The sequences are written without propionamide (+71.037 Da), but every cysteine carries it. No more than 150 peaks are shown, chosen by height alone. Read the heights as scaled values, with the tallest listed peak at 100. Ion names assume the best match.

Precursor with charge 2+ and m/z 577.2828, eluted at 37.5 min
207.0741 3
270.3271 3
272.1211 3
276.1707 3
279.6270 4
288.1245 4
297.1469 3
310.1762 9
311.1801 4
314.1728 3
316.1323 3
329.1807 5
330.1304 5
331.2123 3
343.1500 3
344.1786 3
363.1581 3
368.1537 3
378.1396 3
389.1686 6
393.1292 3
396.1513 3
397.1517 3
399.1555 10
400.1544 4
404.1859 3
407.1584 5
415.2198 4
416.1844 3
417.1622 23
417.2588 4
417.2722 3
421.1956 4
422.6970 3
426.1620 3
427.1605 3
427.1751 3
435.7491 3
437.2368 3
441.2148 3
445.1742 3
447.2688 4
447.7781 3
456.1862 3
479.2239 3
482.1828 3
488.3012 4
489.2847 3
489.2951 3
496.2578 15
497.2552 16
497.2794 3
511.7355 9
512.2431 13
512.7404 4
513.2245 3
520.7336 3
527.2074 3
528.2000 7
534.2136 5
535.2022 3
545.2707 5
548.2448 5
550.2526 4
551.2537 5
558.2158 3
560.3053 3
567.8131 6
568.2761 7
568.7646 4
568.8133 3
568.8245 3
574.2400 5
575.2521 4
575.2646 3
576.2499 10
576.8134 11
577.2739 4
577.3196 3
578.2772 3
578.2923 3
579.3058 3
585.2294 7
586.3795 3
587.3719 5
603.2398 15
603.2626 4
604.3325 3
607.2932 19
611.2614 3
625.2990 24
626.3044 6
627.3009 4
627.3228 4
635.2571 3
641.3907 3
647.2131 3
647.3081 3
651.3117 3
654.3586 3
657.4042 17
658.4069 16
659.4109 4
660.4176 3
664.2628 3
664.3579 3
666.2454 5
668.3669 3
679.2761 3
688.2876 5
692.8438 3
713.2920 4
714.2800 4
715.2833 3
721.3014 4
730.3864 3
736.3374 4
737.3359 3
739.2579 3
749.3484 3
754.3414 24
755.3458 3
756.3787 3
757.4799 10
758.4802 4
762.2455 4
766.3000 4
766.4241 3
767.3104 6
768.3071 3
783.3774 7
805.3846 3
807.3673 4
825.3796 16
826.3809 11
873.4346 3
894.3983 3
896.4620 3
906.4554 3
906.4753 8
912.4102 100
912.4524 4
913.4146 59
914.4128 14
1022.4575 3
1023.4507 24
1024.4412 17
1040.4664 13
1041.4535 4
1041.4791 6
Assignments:
| m/z | ion |
|---|---|
| 310.1762 | y2 |
| 496.2578 | y3 |
| 625.2990 | y4 |
| 754.3414 | y5 |
| 825.3796 | y6 |
| 912.4102 | y7 |
| 1040.4664 | y8 |
| 520.7336 | y8^2+ |
| 329.1807 | b3 |
| 479.2239 | y3-NH3 |
| 607.2932 | y4-H2O |
| 736.3374 | y5-H2O |
| 807.3673 | y6-H2O |
| 404.1859 | y6-H2O^2+ |
| 894.3983 | y7-H2O |
| 1022.4575 | y8-H2O |
| 1023.4507 | y8-NH3 |
| 511.7355 | y8-H2O^2+ |
| 568.2761 | prec-H2O^2+ |
| 568.7646 | prec-NH3^2+ |
| 330.1304 | int AEE |
| 417.1622 | int SAEE |
| 427.1605 | int EEW-H2O |
| 445.1742 | int EEW |
| 311.1801 | y2 iso1 |
| 626.3044 | y4 iso1 |
| 737.3359 | y5-H2O iso1 |
| 755.3458 | y5 iso1 |
| 826.3809 | y6 iso1 |
| 913.4146 | y7 iso1 |
| 914.4128 | y7 iso2 |
First choice: LQSAEEWYK (prob. 99%)
Mods: none; Backbone bonds with an ion: 7 of 8; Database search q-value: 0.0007

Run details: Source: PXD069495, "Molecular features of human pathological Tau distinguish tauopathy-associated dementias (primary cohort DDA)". The sample derives from Homo sapiens. Sample conditions: material: cerebral cortex; clinical group: Alzheimer disease; extract: sarkosyl-insoluble fraction. Enzymatic digestion was performed using trypsin. The instrument used was timsTOF Pro.